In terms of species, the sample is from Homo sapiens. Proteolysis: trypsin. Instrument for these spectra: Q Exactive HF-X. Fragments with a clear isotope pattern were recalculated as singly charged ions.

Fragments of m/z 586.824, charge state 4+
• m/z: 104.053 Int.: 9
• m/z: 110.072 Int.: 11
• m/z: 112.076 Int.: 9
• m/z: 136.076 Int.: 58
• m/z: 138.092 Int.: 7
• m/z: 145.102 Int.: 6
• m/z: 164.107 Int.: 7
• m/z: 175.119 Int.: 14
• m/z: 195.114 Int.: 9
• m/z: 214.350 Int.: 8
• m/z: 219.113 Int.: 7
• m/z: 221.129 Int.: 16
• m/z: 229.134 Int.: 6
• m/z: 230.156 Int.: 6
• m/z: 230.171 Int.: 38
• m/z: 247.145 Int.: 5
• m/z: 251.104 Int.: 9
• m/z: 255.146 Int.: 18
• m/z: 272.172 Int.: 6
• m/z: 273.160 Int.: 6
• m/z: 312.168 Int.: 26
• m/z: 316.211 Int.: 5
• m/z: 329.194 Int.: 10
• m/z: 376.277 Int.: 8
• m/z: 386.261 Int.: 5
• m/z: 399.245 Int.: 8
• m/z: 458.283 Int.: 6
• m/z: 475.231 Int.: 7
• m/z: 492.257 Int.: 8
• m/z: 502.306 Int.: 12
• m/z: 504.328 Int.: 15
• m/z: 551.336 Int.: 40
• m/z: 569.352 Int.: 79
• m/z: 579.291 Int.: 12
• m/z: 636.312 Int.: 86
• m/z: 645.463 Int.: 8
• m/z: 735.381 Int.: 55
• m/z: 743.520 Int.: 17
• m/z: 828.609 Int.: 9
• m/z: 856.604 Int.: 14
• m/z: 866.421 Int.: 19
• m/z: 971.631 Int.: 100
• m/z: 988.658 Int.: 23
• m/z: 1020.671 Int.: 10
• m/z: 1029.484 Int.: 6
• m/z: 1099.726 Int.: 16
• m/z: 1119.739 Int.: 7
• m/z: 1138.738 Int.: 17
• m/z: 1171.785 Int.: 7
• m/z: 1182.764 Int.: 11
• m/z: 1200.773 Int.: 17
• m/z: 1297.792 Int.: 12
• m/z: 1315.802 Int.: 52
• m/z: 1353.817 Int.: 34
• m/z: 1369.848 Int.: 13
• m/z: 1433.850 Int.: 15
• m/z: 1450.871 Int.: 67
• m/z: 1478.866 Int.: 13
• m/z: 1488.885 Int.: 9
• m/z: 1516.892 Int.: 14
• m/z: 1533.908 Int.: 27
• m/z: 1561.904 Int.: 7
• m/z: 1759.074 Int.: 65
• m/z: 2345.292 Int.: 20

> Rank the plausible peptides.
GVK[TMT6plex]IDK[TMT6plex]TDYMVGSYGPR 0.99

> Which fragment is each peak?
imm. M: 104.053
imm. Y: 136.076
y1: 175.119
tag ion: 230.171
y2-NH3: 255.146
y2: 272.172
y3-NH3: 312.168
y3: 329.194
y4-NH3: 475.231
y4: 492.257
y5: 579.291
y6: 636.312
y7: 735.381
y8: 866.421
y9: 1029.484
b6: 1099.726
b7-H2O: 1182.764
b7: 1200.773
b8-H2O: 1297.792
b8: 1315.802
a9: 1450.871
b9: 1478.866

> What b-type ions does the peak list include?
b6, b7, b8 and b9.

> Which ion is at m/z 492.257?
m/z 492.257 is due to y4, that is, the last 4 residues (YGPR), charge 1+.

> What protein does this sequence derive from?
Rho GDP-dissociation inhibitor 1 (ARHGDIA, P52565), residues 136 to 152.